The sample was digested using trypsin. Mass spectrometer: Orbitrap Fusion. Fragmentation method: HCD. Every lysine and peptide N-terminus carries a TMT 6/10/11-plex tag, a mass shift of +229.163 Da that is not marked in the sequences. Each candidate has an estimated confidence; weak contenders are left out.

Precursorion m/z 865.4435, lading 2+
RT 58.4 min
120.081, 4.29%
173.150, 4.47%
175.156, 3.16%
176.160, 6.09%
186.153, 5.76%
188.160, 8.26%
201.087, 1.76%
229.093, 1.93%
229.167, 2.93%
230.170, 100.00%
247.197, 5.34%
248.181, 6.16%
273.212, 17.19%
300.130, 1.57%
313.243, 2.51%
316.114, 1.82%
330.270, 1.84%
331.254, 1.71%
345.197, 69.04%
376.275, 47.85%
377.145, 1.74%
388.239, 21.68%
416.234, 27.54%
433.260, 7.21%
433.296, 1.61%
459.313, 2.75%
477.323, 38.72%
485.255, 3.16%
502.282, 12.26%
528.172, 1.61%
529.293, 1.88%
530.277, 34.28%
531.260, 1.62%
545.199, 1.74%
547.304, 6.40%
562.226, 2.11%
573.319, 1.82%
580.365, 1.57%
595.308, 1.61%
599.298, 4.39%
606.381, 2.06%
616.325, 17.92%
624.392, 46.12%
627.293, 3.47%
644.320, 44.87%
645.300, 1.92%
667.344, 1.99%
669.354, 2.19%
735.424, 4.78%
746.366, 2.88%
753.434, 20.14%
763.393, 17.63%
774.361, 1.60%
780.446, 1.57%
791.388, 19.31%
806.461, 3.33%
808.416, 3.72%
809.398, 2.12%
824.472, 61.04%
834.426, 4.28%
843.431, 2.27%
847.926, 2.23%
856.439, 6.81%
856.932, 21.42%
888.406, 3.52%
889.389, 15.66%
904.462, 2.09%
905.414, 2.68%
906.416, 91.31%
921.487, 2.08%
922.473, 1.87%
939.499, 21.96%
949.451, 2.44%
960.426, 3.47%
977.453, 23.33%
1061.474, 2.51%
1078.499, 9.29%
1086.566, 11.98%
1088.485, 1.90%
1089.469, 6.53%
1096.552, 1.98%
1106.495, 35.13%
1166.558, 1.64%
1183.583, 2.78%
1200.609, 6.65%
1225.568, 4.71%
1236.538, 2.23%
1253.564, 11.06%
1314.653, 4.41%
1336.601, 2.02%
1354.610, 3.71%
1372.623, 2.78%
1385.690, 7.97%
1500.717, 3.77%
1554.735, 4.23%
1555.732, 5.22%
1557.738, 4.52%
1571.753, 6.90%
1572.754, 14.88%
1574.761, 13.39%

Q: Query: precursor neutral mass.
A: 1728.872 Da; that is (m/z − 1.00728) times 2.

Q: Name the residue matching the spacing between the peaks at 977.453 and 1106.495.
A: The peaks are 129.042 apart, matching glutamate (E) with residue mass 129.043.

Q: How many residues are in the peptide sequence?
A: 11 residues long.

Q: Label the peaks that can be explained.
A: y1 (376.275), y2 (477.323), y3 (624.392), y4 (753.434), y5 (824.472), y6 (939.499), y7 (1086.566), y8 (1200.609), y9 (1314.653), y10 (1385.690), b1 (345.197), b2 (416.234), b3 (530.277), b4 (644.320), b5 (791.388), b6 (906.416), b7 (977.453), b8 (1106.495), b9 (1253.564), b10 (1354.610), y2-18 (459.313), y3-18 (606.381), y4-18 (735.424), y5-18 (806.461), y6-18 (921.487), y6-17 (922.473), y8-17 (1183.583), b4-17 (627.293), b5-17 (774.361), b6-18 (888.406), b6-17 (889.389), b7-17 (960.426), b8-18 (1088.485), b8-17 (1089.469), b9-17 (1236.538), b10-18 (1336.601), a2 (388.239), a3 (502.282), a4 (616.325), a5 (763.393), a8 (1078.499), a9 (1225.568), parent-18(2+) (856.439), parent-17(2+) (856.932), AE internal (201.087), NN internal (229.093), ANN internal (300.130), DAE internal (316.114), NFD internal (377.145), imm(F) (120.081), whole tag (230.170)

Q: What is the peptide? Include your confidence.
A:
#1 DANNFDAEFTK	very strong

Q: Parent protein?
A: Protein kinase C (Pkc98E, P13678), residues 691 to 701.